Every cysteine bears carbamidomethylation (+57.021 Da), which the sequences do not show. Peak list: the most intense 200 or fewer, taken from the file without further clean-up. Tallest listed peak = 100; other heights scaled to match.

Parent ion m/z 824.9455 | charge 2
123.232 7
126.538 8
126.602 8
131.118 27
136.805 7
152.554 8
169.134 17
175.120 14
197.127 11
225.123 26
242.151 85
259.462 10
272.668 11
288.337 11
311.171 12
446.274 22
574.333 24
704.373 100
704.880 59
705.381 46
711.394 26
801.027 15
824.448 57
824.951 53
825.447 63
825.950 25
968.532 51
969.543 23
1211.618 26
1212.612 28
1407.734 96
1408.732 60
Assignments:
- int. PV-CO, 169.134
- y1, 175.120
- int. PV, 197.127
- b2-NH3, 225.123
- b2, 242.151
- int. PVN, 311.171
- y4, 446.274
- y5, 574.333
- y13++, 704.373
- y13++ iso1, 704.880
- y13++ iso2, 705.381
- y6, 711.394
- precursor++, 824.951
- precursor++ iso1, 825.447
- precursor++ iso2, 825.950
- y9, 968.532
- y9 iso1, 969.543
- y11, 1211.618
- y11 iso1, 1212.612
- y13, 1407.734
- y13 iso1, 1408.732
Best match: LQPVNEGSLHQASLR
Confidence: high
Mods: none; Formula: C70H117N23O23; Theoretical neutral mass: 1647.8693 Da; Precursor error: +4.4 ppm; Bonds covered: 7 of 14; Protein match: Pleckstrin homology domain-containing family G member 7 (PLEKHG7, Q6ZR37); Residues: 137-151; Protein's organism: Homo sapiens; Precursor neutral mass: 1647.876 Da

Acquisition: Sample origin: Homo sapiens. The fragmentation method was HCD.